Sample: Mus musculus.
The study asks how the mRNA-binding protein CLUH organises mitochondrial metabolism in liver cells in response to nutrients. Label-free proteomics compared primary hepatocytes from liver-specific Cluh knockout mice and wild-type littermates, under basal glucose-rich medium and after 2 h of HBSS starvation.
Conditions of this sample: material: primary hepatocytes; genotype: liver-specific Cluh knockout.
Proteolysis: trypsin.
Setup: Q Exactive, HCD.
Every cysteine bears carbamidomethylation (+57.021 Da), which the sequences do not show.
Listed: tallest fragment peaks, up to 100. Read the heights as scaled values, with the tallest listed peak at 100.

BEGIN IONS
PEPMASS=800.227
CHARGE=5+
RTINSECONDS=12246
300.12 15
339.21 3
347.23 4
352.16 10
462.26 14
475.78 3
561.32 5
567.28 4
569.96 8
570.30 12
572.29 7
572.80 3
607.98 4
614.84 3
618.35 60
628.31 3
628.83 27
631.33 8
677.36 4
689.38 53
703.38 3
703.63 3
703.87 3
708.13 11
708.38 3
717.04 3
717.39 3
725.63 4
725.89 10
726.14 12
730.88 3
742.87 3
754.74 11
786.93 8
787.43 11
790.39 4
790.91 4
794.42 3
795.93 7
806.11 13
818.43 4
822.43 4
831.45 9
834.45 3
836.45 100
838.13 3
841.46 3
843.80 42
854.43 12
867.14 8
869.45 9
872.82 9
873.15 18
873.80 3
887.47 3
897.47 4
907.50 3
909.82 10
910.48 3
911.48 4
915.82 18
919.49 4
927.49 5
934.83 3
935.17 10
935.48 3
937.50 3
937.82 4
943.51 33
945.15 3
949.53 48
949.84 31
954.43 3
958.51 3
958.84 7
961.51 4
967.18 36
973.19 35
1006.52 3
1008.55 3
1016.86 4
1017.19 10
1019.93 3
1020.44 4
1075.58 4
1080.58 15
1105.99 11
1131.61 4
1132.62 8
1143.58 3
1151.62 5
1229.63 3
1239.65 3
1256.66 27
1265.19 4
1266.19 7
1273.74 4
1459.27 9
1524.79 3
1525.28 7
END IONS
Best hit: DHVYLQLHHLPPEQLATRLPGISETAMIFAGVDVTK 99%
PTMs: none | Formula: C181H286N48O52S | Calculated mass: 3996.0931 Da | Taxon: Mus musculus | Neutral mass: 3996.099 Da | Residues the ladder does not order: D1-V3, Y4-L5, Q6-L7, L15-A16, T17-R18, P20-G21, V34-K36
Fragment assignments:
m/z 347.23: y3
m/z 462.26: y4
m/z 561.32: y5
m/z 618.35: y6
m/z 689.38: y7
m/z 836.45: y8
m/z 949.53: y9
m/z 1080.58: y10
m/z 1151.62: y11
m/z 352.16: b3
m/z 628.31: b5
m/z 869.45: b7
m/z 1006.52: b8
m/z 1143.58: b9
m/z 572.29: b9^2+
m/z 1256.66: b10
m/z 628.83: b10^2+
m/z 677.36: b11^2+
m/z 725.89: b12^2+
m/z 790.39: b13^2+
m/z 854.43: b14^2+
m/z 569.96: b14^3+
m/z 631.33: b16^3+
m/z 717.04: b18^3+
m/z 1131.61: b19^2+
m/z 754.74: b19^3+
m/z 806.11: b21^3+
m/z 1265.19: b22^2+
m/z 843.80: b22^3+
m/z 872.82: b23^3+
m/z 915.82: b24^3+
m/z 1459.27: b26^2+
m/z 973.19: b26^3+
m/z 1524.79: b27^2+
m/z 1016.86: b27^3+
m/z 818.43: y8-H2O
m/z 1239.65: b10-NH3
m/z 937.50: b16-H2O^2+
m/z 841.46: a7
m/z 570.30: b14^3+ iso1
m/z 873.15: b23^3+ iso1
m/z 1017.19: b27^3+ iso1